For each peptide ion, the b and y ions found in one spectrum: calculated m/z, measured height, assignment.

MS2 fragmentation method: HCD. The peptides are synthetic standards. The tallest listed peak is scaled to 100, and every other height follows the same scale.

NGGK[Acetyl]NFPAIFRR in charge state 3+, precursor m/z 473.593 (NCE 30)
172.072 10 b2
175.119 11 y1
229.093 1 b3
331.708 1 y5^2
380.235 42 y6^2
453.769 40 y7^2
478.288 2 y3
510.791 100 y8^2
595.843 39 y9^2
624.354 55 y10^2
652.865 53 y11^2
662.410 1 y5
759.462 7 y6

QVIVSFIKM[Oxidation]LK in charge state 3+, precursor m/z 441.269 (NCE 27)
147.113 11 y1
228.134 5 b2
260.197 2 y2
324.709 5 y5^2
398.243 12 y6^2
407.232 8 y3
440.287 8 b4
441.760 74 y7^2
491.294 100 y8^2
535.327 25 y4
547.836 58 y9^2
588.346 3 b10^2
597.370 3 y10^2
648.411 17 y5
795.480 6 y6
882.512 26 y7
981.580 5 y8

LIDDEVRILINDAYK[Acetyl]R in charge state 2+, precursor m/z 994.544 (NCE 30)
175.119 31 y1
227.175 3 b2
579.325 97 y4
701.912 45 y11^2
766.433 98 y12^2
808.395 4 y6
823.947 100 y13^2
841.441 5 b7
881.460 5 y14^2
921.479 7 y7
954.525 5 b8
1034.563 17 y8
1147.647 15 y9
1180.694 4 b10
1409.763 62 b12
1813.969 6 b15

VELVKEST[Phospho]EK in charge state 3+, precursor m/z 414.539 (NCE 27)
147.113 68 y1
229.118 98 b2
276.155 18 y2
342.202 26 b3
401.173 30 y6^2
450.707 24 y7^2
507.249 100 y8^2
571.771 58 y9^2
673.244 24 y5
801.339 57 y6
900.407 19 y7

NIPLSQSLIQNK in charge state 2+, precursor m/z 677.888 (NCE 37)
147.113 26 y1
228.134 31 b2
261.156 56 y2
389.214 48 y3
502.298 56 y4
564.325 21 y10^2
615.382 20 y5
702.414 46 y6
830.473 15 y7
917.505 100 y8
1030.589 36 y9
1127.642 64 y10

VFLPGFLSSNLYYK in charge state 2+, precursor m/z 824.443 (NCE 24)
147.113 1 y1
247.144 42 b2
310.176 2 y2
360.228 10 b3
473.239 2 y3
644.832 100 y11^2
661.371 3 b6
701.374 30 y12^2
774.455 1 b7
787.398 2 y6
874.430 8 y7
987.515 7 y8
1134.583 3 y9
1191.604 4 y10
1288.657 44 y11
1401.741 3 y12

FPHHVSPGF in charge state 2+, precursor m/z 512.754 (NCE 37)
166.086 40 y1
223.108 17 y2
245.128 10 b2
260.127 2 b4^2
309.661 2 b5^2
320.160 100 y3
353.177 8 b6^2
382.187 18 b3
401.703 2 b7^2
407.193 16 y4
430.214 2 b8^2
439.219 2 y8^2
519.246 20 b4
618.315 13 b5
643.320 4 y6
705.347 17 b6
780.379 5 y7
859.421 5 b8
877.432 3 y8

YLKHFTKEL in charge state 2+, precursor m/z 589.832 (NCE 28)
132.102 5 y1
277.155 19 b2
389.239 11 y3
451.758 38 y7^2
459.763 36 b7^2
490.287 11 y4
508.300 16 y8^2
524.285 100 b8^2
637.356 28 y5
689.377 18 b5
774.414 53 y6
790.425 18 b6
902.509 47 y7
918.520 20 b7